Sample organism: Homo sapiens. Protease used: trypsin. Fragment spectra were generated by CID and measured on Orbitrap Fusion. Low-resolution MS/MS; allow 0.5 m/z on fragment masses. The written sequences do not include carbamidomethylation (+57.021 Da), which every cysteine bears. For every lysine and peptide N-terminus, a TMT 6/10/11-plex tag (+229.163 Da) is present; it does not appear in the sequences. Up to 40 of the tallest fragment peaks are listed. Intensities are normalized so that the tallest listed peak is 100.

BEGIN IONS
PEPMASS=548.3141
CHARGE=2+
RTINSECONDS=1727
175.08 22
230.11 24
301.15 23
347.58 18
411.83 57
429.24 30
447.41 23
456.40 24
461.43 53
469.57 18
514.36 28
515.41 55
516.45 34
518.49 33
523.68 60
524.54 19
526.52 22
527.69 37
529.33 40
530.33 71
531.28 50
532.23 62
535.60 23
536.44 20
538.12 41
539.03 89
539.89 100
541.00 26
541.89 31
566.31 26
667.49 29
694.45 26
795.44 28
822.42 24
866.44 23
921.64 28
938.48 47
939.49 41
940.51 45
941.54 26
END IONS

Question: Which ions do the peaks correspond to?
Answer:
mz,ion
175.08,y1
530.33,y4
667.49,y5
795.44,y6
301.15,b1
429.24,b2
566.31,b3
694.45,b4
822.42,b5
411.83,b5++
921.64,b6
461.43,b6++
539.03,precursor-H2O++

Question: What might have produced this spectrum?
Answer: AQHQQVR
Conf.: almost certain, 99%

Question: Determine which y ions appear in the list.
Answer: y1, y4, y5 and y6.

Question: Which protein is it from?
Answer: Small ribosomal subunit protein eS1 (RPS3A, P61247), residues 156 to 162.